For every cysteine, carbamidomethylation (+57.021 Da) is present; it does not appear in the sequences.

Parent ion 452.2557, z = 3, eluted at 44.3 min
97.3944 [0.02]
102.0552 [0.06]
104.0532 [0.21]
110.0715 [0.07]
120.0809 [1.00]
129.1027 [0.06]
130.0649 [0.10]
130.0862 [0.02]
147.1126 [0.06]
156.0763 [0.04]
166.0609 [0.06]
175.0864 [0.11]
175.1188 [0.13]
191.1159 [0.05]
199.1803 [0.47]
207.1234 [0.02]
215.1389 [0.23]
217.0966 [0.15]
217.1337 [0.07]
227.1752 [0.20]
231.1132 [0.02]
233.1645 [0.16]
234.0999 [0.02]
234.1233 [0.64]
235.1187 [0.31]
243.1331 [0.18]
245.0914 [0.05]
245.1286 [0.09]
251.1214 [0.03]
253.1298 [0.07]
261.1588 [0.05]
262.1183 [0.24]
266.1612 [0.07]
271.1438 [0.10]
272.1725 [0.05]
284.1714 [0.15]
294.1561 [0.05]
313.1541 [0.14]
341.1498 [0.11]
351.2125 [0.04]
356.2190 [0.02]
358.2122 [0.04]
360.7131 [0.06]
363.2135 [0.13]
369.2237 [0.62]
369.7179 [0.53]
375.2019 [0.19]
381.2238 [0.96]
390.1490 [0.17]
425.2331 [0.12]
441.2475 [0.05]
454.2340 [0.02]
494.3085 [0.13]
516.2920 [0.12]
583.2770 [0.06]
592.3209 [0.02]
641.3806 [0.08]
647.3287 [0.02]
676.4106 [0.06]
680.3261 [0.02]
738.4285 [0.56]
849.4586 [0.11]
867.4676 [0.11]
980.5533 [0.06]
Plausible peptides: {"NFIIEPFIPHK": 0.99}
Formula: C67H99N15O15; Monoisotopic mass: 1353.7445 Da; Error: +0.6 ppm; Bonds covered: 9 of 10; Protein: ATP-citrate synthase (NEZAVI_LOCUS9410, A0A9P0HD35); Protein positions: 104-114
Ion assignments:
- y1, 147.11
- y2, 284.17
- y3, 381.22
- y3^2, 191.12
- y4, 494.31
- y5, 641.38
- y6, 738.43
- y6^2, 369.72
- y7, 867.47
- y8, 980.55
- b2, 262.12
- b3, 375.20
- y1-18, 129.10
- y1-17, 130.09
- y2-18, 266.16
- y3-18, 363.21
- y7-18, 849.46
- y7-18^2, 425.23
- b2-17, 245.09
- a2, 234.12
- internal II-28, 199.18
- internal PH-28, 207.12
- internal IE-28, 215.14
- internal PF-28, 217.13
- internal II, 227.18
- internal FI-28, 233.16
- internal PH, 235.12
- internal IE, 243.13
- internal PF, 245.13
- internal FI, 261.16
- internal IIE, 356.22
- internal PFI, 358.21
- internal PFIPH, 592.32
- imm(E), 102.06
- imm(H), 110.07
- imm(F), 120.08

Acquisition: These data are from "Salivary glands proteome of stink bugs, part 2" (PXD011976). Species sampled: Nezara viridula. The sample: material: salivary glands; sex and stage: mature female; extract: soluble protein extract, trypsin digest. Cleaved with trypsin. Instrument for these spectra: Q Exactive Plus.